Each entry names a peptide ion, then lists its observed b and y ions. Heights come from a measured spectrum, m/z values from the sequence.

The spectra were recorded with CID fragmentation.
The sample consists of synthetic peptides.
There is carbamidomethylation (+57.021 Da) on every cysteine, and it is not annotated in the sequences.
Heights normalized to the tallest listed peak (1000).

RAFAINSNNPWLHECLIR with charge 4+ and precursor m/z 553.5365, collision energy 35
• 228.146 — 23 (b2+)
• 280.171 — 91 (b5++)
• 337.193 — 91 (b6++)
• 375.214 — 45 (b3+)
• 380.709 — 91 (b7++)
• 408.550 — 318 (y9+++)
• 414.213 — 68 (y6++)
• 437.730 — 45 (b8++)
• 446.251 — 455 (b4+)
• 470.755 — 23 (y7++)
• 484.579 — 91 (y11+++)
• 494.752 — 227 (b9++)
• 507.928 — 91 (b13+++)
• 513.589 — 91 (y12+++)
• 559.335 — 295 (b5+)
• 561.318 — 45 (y4+)
• 563.795 — 23 (y8++)
• 589.298 — 23 (y14+++)
• 604.286 — 23 (b15+++)
• 612.321 — 636 (y9++)
• 612.977 — 1000 (y15+++)
• 662.000 — 23 (y16+++)
• 669.343 — 682 (y10++)
• 673.378 — 182 (b6+)
• 685.679 — 114 (y17+++)
• 690.360 — 23 (y5+)
• 692.860 — 45 (b12++)
• 726.364 — 318 (y11++)
• 760.410 — 45 (b7+)
• 761.389 — 136 (b13++)
• 769.880 — 295 (y12++)
• 827.419 — 295 (y6+)
• 874.453 — 23 (b8+)

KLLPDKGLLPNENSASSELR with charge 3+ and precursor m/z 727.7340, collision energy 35
• 242.186 — 20 (b2+)
• 284.179 — 10 (b5++)
• 288.203 — 80 (y2+)
• 331.677 — 20 (y6++)
• 355.270 — 180 (b3+)
• 375.193 — 30 (y7++)
• 417.246 — 30 (y3+)
• 432.215 — 30 (y8++)
• 489.821 — 50 (b9++)
• 504.278 — 90 (y4+)
• 538.347 — 50 (b10++)
• 553.757 — 40 (y10++)
• 567.350 — 80 (b5+)
• 591.310 — 290 (y5+)
• 595.369 — 90 (b11++)
• 602.284 — 1000 (y11++)
• 658.826 — 160 (y12++)
• 659.890 — 230 (b12++)
• 662.347 — 260 (y6+)
• 695.445 — 560 (b6+)
• 715.368 — 250 (y13++)
• 716.912 — 190 (b13++)
• 743.878 — 20 (y14++)
• 749.379 — 260 (y7+)
• 752.466 — 110 (b7+)
• 760.428 — 250 (b14++)
• 795.946 — 130 (b15++)
• 807.926 — 160 (y15++)
• 839.462 — 70 (b16++)
• 863.422 — 270 (y8+)
• 865.551 — 180 (b8+)
• 882.978 — 50 (b17++)
• 913.966 — 770 (y17++)
• 947.499 — 150 (b18++)
• 970.508 — 830 (y18++)
• 978.635 — 720 (b9+)
• 992.464 — 150 (y9+)
• 1004.042 — 80 (b19++)
• 1027.050 — 840 (y19++)
• 1106.507 — 80 (y10+)
• 1189.730 — 20 (b11+)
• 1203.560 — 310 (y11+)
• 1316.644 — 30 (y12+)
• 1318.773 — 20 (b12+)
• 1486.750 — 10 (y14+)

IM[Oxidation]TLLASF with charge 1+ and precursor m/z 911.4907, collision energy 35
• 362.174 — 84 (b3+)
• 437.239 — 60 (y4+)
• 475.258 — 398 (b4+)
• 550.324 — 72 (y5+)
• 588.343 — 337 (b5+)
• 651.371 — 181 (y6+)
• 659.380 — 1000 (b6+)
• 746.412 — 650 (b7+)
• 798.407 — 241 (y7+)

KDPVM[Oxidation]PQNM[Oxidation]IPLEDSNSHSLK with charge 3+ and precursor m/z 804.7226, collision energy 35
• 244.129 — 27 (b2+)
• 294.147 — 27 (b5++)
• 341.182 — 14 (b3+)
• 343.185 — 14 (y6++)
• 347.229 — 41 (y3+)
• 386.701 — 27 (y7++)
• 406.702 — 14 (b7++)
• 440.250 — 41 (b4+)
• 444.215 — 27 (y8++)
• 463.724 — 41 (b8++)
• 484.288 — 41 (y4+)
• 508.736 — 27 (y9++)
• 537.241 — 438 (b9++)
• 565.278 — 27 (y10++)
• 571.320 — 96 (y5+)
• 587.286 — 219 (b5+)
• 593.783 — 192 (b10++)
• 613.804 — 822 (y11++)
• 642.310 — 55 (b11++)
• 670.346 — 82 (y12++)
• 684.339 — 68 (b6+)
• 685.363 — 55 (y6+)
• 698.852 — 68 (b12++)
• 743.864 — 55 (y13++)
• 763.373 — 137 (b13++)
• 772.395 — 452 (y7+)
• 812.397 — 27 (b7+)
• 864.915 — 27 (y15++)
• 887.422 — 137 (y8+)
• 913.441 — 425 (y16++)
• 921.424 — 27 (b16++)
• 926.440 — 68 (b8+)
• 964.940 — 27 (b17++)
• 986.959 — 123 (y17++)
• 1016.464 — 137 (y9+)
• 1033.469 — 68 (b18++)
• 1036.493 — 14 (y18++)
• 1073.475 — 110 (b9+)
• 1076.985 — 68 (b19++)
• 1085.019 — 233 (y19++)
• 1129.548 — 55 (y10+)
• 1133.528 — 96 (b20++)
• 1142.533 — 110 (y20++)
• 1186.559 — 343 (b10+)
• 1226.601 — 1000 (y11+)
• 1283.612 — 14 (b11+)
• 1339.685 — 41 (y12+)

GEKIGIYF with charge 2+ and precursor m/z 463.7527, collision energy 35
• 166.086 — 470 (y1+)
• 187.071 — 160 (b2+)
• 299.682 — 40 (b6++)
• 315.166 — 100 (b3+)
• 329.150 — 1000 (y2+)
• 381.213 — 140 (b7++)
• 428.250 — 230 (b4+)
• 435.242 — 160 (y7++)
• 442.234 — 100 (y3+)
• 485.272 — 90 (b5+)
• 499.255 — 130 (y4+)
• 598.356 — 930 (b6+)
• 612.339 — 430 (y5+)
• 740.434 — 540 (y6+)
• 761.419 — 970 (b7+)

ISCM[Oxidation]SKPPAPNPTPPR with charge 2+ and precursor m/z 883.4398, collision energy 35
• 272.172 — 40 (y2+)
• 369.224 — 53 (y3+)
• 508.189 — 27 (b4+)
• 522.285 — 27 (y10++)
• 567.325 — 53 (y5+)
• 595.221 — 27 (b5+)
• 648.807 — 13 (b12++)
• 681.368 — 13 (y6+)
• 699.331 — 27 (b13++)
• 723.316 — 133 (b6+)
• 778.421 — 107 (y7+)
• 783.382 — 80 (y14++)
• 796.384 — 40 (b15++)
• 820.369 — 27 (b7+)
• 826.898 — 67 (y15++)
• 849.458 — 40 (y8+)
• 946.510 — 53 (y9+)
• 988.459 — 40 (b9+)
• 1043.563 — 1000 (y10+)
• 1171.658 — 27 (y11+)
• 1199.555 — 13 (b11+)
• 1258.690 — 27 (y12+)
• 1397.655 — 27 (b13+)
• 1591.761 — 13 (b15+)

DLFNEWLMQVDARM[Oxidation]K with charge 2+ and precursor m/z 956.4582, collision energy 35
• 294.148 — 63 (y2+)
• 376.187 — 42 (b3+)
• 432.224 — 21 (y7++)
• 450.249 — 74 (y3+)
• 490.230 — 74 (b4+)
• 497.744 — 32 (y8++)
• 521.286 — 811 (y4+)
• 554.286 — 126 (y9++)
• 619.272 — 411 (b5+)
• 636.313 — 421 (y5+)
• 647.326 — 126 (y10++)
• 711.847 — 74 (y11++)
• 735.382 — 400 (y6+)
• 768.869 — 179 (y12++)
• 805.352 — 442 (b6+)
• 809.888 — 137 (b13++)
• 842.403 — 368 (y13++)
• 863.440 — 653 (y7+)
• 883.405 — 189 (b14++)
• 898.945 — 1000 (y14++)
• 918.436 — 484 (b7+)
• 994.481 — 853 (y8+)
• 1049.476 — 263 (b8+)
• 1107.565 — 558 (y9+)
• 1177.535 — 200 (b9+)
• 1276.603 — 389 (b10+)
• 1293.644 — 547 (y10+)
• 1391.630 — 179 (b11+)
• 1422.687 — 105 (y11+)
• 1536.730 — 63 (y12+)
• 1618.768 — 200 (b13+)
• 1765.804 — 42 (b14+)